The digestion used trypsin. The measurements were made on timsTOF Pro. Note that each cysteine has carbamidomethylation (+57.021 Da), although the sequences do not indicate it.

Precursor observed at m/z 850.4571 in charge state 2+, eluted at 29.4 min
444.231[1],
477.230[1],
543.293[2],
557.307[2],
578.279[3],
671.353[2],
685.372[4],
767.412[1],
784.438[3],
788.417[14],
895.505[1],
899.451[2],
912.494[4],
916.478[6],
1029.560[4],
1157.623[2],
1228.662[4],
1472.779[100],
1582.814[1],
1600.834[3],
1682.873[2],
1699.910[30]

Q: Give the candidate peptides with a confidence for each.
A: VQPFAQLQPITDSQK (prob. 99%)

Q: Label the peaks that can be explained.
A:
* 477.230 = y4
* 543.293 = b5
* 557.307 = int PFAQL
* 578.279 = y5
* 671.353 = b6
* 685.372 = int PFAQLQ
* 767.412 = b7-17
* 784.438 = b7
* 788.417 = y7
* 899.451 = y8-17
* 912.494 = b8
* 916.478 = y8
* 1029.560 = y9
* 1157.623 = y10
* 1228.662 = y11
* 1472.779 = y13
* 1582.814 = y14-18
* 1600.834 = y14
* 1699.910 = precursor